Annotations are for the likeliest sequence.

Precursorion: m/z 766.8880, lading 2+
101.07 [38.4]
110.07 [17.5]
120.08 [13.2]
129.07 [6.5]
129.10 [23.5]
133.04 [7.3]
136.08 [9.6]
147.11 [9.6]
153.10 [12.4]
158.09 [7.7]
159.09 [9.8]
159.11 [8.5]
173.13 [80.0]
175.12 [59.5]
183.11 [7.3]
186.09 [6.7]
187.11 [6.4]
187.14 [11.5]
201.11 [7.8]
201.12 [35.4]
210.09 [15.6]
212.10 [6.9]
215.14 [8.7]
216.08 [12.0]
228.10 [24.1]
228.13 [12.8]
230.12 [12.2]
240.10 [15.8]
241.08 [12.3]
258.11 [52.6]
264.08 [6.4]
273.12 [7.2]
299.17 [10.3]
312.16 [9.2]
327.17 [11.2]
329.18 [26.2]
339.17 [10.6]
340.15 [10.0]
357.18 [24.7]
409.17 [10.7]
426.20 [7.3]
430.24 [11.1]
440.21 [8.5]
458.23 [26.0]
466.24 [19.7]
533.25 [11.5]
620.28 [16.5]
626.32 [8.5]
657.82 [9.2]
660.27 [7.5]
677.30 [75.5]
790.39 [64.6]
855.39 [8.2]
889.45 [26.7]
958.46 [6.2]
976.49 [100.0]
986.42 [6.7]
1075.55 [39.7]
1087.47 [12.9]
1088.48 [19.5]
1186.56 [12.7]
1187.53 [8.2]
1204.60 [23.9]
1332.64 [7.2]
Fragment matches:
y1 +R	175.12
y4 +GWD	533.25
y5 +S	620.28
y6 +G	677.30
y7 +L	790.39
y8 +V	889.45
y9 +S	976.49
y10 +V	1075.55
y11 +E	1204.60
b2 +TV	201.12
b3 +Q	329.18
b4 +E	458.23
y1-NH3	158.09
y2-NH3	273.12
y6-NH3	660.27
y12-H2O++	657.82
b2-H2O	183.11
b3-NH3	312.16
b4-H2O	440.21
b6-H2O	626.32
a2	173.13
internal VS-CO	159.11
internal VS	187.11
internal VQ	228.13
internal QE-CO	230.12
internal QE-H2O	240.10
internal QE	258.11
internal VQE-H2O	339.17
internal VQE	357.18
imm. Q	101.07
imm. W	159.09
Top hit: TVQEVSVLGSGWDR (99%)
PTMs: none
Formula: C66H105N19O23
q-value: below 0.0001
Taxon: Neurospora crassa
Neutral mass: 1531.761 Da
Order not fixed by the main ion series: T1-V2, G11-D13

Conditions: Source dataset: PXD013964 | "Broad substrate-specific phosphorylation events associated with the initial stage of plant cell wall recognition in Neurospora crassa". Taxonomy: Neurospora crassa. Experimental condition: strain: FGSC 2489; genotype: wild type; medium: Vogel's salts, pre-grown on 2% sucrose; treatment: cellobiose; dose: 0.5%; time: 2 minute. The digest was prepared with trypsin. Spectra from Q Exactive.